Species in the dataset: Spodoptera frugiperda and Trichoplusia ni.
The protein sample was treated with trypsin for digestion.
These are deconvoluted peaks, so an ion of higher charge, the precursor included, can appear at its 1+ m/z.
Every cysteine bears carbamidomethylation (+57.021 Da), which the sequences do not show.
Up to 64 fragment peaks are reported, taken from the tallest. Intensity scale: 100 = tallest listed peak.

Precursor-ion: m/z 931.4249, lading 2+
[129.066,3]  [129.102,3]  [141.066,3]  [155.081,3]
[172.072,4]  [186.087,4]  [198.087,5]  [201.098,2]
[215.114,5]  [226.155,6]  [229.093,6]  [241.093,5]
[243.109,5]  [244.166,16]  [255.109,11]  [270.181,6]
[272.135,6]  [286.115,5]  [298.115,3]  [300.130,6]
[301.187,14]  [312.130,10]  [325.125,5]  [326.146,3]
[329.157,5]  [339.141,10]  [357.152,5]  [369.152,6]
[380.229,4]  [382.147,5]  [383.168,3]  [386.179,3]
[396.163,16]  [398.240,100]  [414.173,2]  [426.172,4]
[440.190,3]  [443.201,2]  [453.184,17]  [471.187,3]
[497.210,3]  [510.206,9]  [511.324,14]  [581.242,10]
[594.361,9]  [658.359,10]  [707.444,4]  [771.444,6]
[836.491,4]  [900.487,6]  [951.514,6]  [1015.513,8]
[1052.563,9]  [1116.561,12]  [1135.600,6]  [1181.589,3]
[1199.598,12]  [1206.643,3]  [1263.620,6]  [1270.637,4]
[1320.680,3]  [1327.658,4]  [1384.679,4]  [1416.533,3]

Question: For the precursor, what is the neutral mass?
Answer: 1860.835 Da, obtained as 2 × (m/z − 1.00728).

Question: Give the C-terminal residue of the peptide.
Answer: The residue is lysine (K).

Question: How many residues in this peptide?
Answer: Residues: 21.

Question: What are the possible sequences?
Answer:
  GAGGGGGGGAM[Oxidation]TDEIM[Oxidation]LPGPK: 99%

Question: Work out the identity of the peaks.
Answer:
y4: 398.240
b8-18: 453.184
y2: 244.166
b7-18: 396.163
y5: 511.324
y3: 301.187
y10: 1116.561
y11-64: 1199.598
b10-18: 581.242
y6: 658.359
b6-18: 339.141
y10-64: 1052.563
b9-18: 510.206
y6-64: 594.361
y9: 1015.513
a5: 272.135
internal-GGGG: 229.093
y9-64: 951.514
y8: 900.487
b5: 300.130
y2-18: 226.155
y7: 771.444
a6: 329.157
b4: 243.109
a4: 215.114
b6: 357.152
internal-GGG: 172.072
y4-18: 380.229
y13-64: 1327.658
y8-64: 836.491
y14-64: 1384.679
y7-64: 707.444
y12-64: 1270.637
b3: 186.087
b2: 129.066
internal-PG: 155.081
a7: 386.179
y1-18: 129.102
b7: 414.173

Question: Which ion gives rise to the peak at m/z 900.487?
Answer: m/z 900.487 corresponds to y8, i.e. the last 8 residues (EIMLPGPK), charge 1+.